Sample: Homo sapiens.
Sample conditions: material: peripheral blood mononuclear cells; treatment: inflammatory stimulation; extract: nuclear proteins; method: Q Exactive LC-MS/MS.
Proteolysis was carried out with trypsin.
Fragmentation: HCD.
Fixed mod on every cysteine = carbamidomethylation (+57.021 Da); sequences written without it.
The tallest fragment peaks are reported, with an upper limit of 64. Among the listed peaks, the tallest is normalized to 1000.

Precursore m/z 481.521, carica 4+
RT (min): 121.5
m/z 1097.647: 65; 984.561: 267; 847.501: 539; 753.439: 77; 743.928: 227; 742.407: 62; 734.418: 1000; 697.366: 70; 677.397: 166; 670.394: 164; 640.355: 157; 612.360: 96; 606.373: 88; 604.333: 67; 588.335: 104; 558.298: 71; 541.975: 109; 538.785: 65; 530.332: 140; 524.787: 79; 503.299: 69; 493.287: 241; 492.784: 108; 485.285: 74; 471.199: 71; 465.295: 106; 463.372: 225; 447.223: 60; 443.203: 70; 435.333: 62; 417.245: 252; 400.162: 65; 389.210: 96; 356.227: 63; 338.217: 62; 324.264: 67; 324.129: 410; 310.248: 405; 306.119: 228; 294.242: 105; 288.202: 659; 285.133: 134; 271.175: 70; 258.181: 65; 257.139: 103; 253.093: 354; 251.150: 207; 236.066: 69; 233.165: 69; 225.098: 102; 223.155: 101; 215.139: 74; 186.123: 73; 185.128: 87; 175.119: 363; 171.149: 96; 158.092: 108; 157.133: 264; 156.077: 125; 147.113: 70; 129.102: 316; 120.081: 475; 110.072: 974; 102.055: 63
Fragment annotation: 175.119 y1 +R | 288.202 y2 +I | 417.245 y3 +E | 530.332 y4 +I | 677.397 y5 +F | 734.418 y6 +G | 847.501 y7 +L | 984.561 y8 +H | 492.784 y8(2+) | 1097.647 y9 +L | 670.394 y12(2+) +GGK | 743.928 y13(2+) +F | 541.975 y14(3+) +H | 185.128 b2 +LA | 538.785 b10(2+) | 697.366 b13(2+) +LGF | 158.092 y1-NH3 | 271.175 y2-NH3 | 157.133 a2 | 186.123 internal GK | 223.155 internal LH-CO | 225.098 internal DH-CO | 251.150 internal LH | 253.093 internal DH | 257.139 internal HF-CO | 285.133 internal HF | 324.129 internal ADH | 356.227 internal GGKL | 400.162 internal DHF | 447.223 internal GFIE | 471.199 internal ADHF | 102.055 E immonium | 110.072 H immonium | 120.081 F immonium
Top candidate: LADHFGGKLHLGFIEIR, 85%; anything else, 15%
Modified residues: none
Chemical formula: C90H139N25O22
Monoisotopic mass: 1922.0527 Da
Cleavages seen: 13 of 16
Precursor neutral mass: 1922.055 Da